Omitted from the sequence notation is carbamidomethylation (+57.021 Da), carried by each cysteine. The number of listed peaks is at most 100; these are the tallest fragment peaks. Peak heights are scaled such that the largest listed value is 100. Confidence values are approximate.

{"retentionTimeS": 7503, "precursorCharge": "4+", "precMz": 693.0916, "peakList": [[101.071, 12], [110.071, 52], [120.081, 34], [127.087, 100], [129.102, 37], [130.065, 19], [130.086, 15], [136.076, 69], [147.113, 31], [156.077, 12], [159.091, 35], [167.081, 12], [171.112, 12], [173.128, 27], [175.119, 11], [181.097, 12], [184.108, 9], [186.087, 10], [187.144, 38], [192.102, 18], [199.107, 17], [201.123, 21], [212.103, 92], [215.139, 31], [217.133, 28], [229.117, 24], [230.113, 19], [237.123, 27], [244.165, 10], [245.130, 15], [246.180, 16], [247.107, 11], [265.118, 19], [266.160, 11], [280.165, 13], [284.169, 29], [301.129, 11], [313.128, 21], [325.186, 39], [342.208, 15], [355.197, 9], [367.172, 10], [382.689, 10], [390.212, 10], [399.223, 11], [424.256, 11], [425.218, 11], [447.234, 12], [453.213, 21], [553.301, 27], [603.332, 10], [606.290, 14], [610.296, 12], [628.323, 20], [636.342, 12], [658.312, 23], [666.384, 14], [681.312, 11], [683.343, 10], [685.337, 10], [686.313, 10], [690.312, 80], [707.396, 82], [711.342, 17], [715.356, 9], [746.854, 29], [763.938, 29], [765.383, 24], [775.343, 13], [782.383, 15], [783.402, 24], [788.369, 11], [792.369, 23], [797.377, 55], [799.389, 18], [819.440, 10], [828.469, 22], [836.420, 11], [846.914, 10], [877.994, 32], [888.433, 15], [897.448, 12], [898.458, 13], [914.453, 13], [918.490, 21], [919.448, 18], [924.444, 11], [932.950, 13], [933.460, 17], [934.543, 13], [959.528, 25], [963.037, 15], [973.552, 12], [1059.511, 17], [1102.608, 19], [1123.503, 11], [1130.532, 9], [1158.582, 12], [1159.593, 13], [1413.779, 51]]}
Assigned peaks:
101.071,immonium Q
110.071,immonium H
129.102,y1-H2O
130.086,y1-NH3
136.076,immonium Y
147.113,y1
159.091,immonium W
237.123,a2
247.107,b2-H2O
265.118,b2
266.160,y2-H2O
284.169,y2
382.689,y6-H2O++
447.234,y3
606.290,b5
610.296,y4
658.312,y12-CH4SO++
681.312,y12-H2O++
690.312,y12++
711.342,y5
746.854,y13++
765.383,y14-CH4SO++
775.343,b6-NH3
782.383,y6
788.369,y14-H2O++
792.369,b6
797.377,y14++
846.914,y15++
888.433,b7-NH3
897.448,y16++
919.448,y7
924.444,y17-NH3++
932.950,y17++
1059.511,b9-H2O
1123.503,y9
1130.532,y20-H2O++
1158.582,b10-H2O
1159.593,b10-NH3
Possible peptides:
1. YTLNNWLATVTLGQAGM[Oxidation]HATYYHK | 99%
PTMs: oxidation on M17; Formula: C126H185N33O36S; Calculated monoisotopic mass: 2768.3381 Da; Matched intensity: 39%; Bond coverage: 17 of 23; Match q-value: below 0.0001; Protein's organism: Mus musculus; Neutral mass: 2768.337 Da

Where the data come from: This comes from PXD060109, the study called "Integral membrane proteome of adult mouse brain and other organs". The material is from Mus musculus. Sample conditions: genotype: wild type; material: intestine; extract: integral membrane fraction (carbonate-extracted); time: adult. Digestion was done with trypsin.